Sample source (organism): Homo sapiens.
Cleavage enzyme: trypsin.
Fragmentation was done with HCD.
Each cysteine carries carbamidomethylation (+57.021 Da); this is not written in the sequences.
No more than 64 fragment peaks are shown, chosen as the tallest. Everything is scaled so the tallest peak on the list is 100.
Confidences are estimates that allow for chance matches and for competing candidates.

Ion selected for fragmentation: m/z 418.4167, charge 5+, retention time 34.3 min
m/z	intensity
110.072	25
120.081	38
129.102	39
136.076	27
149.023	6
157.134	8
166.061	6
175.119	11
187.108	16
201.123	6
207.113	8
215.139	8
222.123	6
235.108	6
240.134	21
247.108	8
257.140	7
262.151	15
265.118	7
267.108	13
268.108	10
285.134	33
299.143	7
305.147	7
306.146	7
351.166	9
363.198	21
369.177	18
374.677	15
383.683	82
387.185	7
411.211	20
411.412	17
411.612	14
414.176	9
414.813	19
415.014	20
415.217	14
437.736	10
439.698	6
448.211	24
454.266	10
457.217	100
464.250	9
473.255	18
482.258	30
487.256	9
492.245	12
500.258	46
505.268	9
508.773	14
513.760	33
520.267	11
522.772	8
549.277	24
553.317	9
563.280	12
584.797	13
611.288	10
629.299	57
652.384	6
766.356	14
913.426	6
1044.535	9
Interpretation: EKEIKEYAAIFHEHTSR, 0.99
Mods: none | Calculated monoisotopic mass: 2087.0436 Da | Share of listed intensity explained: 73% | Backbone bonds with an ion: 11 of 16 | From protein: Catenin alpha-3 (CTNNA3, Q9UI47) | Protein's organism: Homo sapiens | Residues the ladder does not order: E1-E3, I4-Y7
Fragment annotation:
y7^2 457.217
y6^2 383.683
y5 629.299
y4 500.258
F immonium 120.081
y8^2 513.760
int FH 285.134
b4-H2O 482.258
Y immonium 136.076
H immonium 110.072
y9^2 549.277
y7-H2O^2 448.211
y3 363.198
b2-H2O 240.134
precursor-NH3^5 415.014
precursor-H2O^5 414.813
b3-H2O 369.177
y2 262.151
y6-H2O^2 374.677
precursor-NH3^5 iso1 415.217
y6 766.356
int HE 267.108
y10^2 584.797
int KEYA 492.245
y1 175.119
y5-H2O 611.288
b9-H2O 1044.535
int FHE 414.176
b12^3 487.256
b9-H2O^2 522.772
int YA-CO 207.113
int FH-CO 257.140
b3 387.185
y7^3 305.147
y5-H2O^2 306.146
y7 913.426
int YA 235.108